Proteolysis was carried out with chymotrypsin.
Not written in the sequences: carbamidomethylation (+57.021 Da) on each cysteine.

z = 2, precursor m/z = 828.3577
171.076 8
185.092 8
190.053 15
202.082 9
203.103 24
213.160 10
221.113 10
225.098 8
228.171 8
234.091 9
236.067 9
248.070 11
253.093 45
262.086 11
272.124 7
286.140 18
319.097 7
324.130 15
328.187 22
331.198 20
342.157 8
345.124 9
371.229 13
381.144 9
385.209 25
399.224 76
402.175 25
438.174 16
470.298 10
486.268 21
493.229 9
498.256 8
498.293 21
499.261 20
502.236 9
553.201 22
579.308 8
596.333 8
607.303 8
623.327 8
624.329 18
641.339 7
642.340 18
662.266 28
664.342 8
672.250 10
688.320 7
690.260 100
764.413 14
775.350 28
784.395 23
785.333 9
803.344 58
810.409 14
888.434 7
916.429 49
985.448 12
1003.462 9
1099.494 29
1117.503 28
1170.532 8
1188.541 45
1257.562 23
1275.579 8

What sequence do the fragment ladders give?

Since the precursor at m/z 828.3577 has charge 2+, its neutral mass is 1654.701 Da.

b series read N-terminus first; origin at a proton (1.007):
b2 253.093: +252.086 = maybe D + H; order not shown
b3 324.130: +71.037 = A
b4 438.174: +114.044 = N
b5 553.201: +115.027 = D
b6 690.260: +137.059 = H
b7 803.344: +113.084 = L/I
b8 916.429: +113.085 = L/I
b9 1003.462: +87.033 = S
b10 1117.503: +114.041 = N
b11 1188.541: +71.038 = A
b12 1275.579: +87.038 = S
Last b ion to whole peptide (MH+, less water): 362.12 = a gap of unknown composition

These singly charged ions give only part of the sequence: <252.086>ANDHLLSNAS<362.12>. Any L could be I.

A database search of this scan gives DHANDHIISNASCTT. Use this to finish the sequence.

252.086: DH, 252.086 by calculation
362.12: C[+57.0215]TT, 362.126 by calculation
Its calculated mass is 1654.701 Da, and the precursor gives 1654.701.

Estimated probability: 0.99
Assignments: 202.082 [internal-SN]; 203.103 [y2-H2O]; 221.113 [y2]; 225.098 [a2]; 234.091 [internal-CT-CO]; 248.070 [internal-SC]; 253.093 [b2]; 262.086 [internal-CT]; 324.130 [b3]; 381.144 [y3]; 402.175 [b7++]; 438.174 [b4]; 493.229 [b9-H2O++]; 502.236 [b9++]; 553.201 [b5]; 662.266 [a6]; 672.250 [b6-H2O]; 690.260 [b6]; 775.350 [a7]; 785.333 [b7-H2O]; 803.344 [b7]; 888.434 [a8]; 916.429 [b8]; 985.448 [b9-H2O]; 1003.462 [b9]; 1099.494 [b10-H2O]; 1117.503 [b10]; 1170.532 [b11-H2O]; 1188.541 [b11]; 1257.562 [b12-H2O]; 1275.579 [b12]